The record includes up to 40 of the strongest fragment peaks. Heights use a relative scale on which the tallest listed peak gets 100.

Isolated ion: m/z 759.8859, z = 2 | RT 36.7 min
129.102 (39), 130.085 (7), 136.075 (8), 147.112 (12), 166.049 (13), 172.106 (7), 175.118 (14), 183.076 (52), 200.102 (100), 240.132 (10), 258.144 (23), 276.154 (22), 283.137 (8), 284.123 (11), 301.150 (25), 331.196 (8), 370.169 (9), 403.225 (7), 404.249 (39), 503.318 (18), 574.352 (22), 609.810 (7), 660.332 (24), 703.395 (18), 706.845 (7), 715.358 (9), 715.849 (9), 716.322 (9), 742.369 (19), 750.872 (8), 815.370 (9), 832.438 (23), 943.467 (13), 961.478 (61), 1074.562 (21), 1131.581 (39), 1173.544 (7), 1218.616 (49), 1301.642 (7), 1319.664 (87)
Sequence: AQTSGIEEEAVKEK [0.99]
Molecular formula: C63H107N17O26
Mass error: -0.0 ppm
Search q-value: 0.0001
Protein match: Protein AF-10 (Mllt10, O54826)
Organism: Mus musculus
Neutral mass: 1517.757 Da
Stretches of unproven order: A1-Q2
Peak identities: {"b2": 200.102, "y12": 1319.664, "y8": 961.478, "b2-NH3": 183.076, "y11": 1218.616, "y3": 404.249, "y10": 1131.581, "y1-H2O": 129.102, "b3": 301.150, "y12^2": 660.332, "y7": 832.438, "y2-H2O": 258.144, "y5": 574.352, "y2": 276.154, "y9": 1074.562, "y4": 503.318, "y6": 703.395, "y8-H2O": 943.467, "y1": 147.112, "b3-NH3": 284.123, "y13-H2O^2": 715.358, "y13-NH3^2": 715.849, "b4-H2O": 370.169, "prec-H2O^2": 750.872, "b3-H2O": 283.137, "y12-H2O": 1301.642, "y1-NH3": 130.085, "y11^2": 609.810, "a2": 172.106}

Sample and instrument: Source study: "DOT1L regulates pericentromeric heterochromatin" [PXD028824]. The sample was sourced from Mus musculus. The study asks how the histone methyltransferase DOT1L promotes transcription of pericentromeric major satellite repeats in mouse embryonic stem cells and embryos. A co-immunoprecipitation of HA-tagged DOT1L from embryonic stem cells was analysed by mass spectrometry to identify interacting proteins such as the chromatin remodeler SMARCA5. The sample: material: embryonic stem cells. Digestion was done with trypsin. What were the spectra measured on? Q Exactive Plus.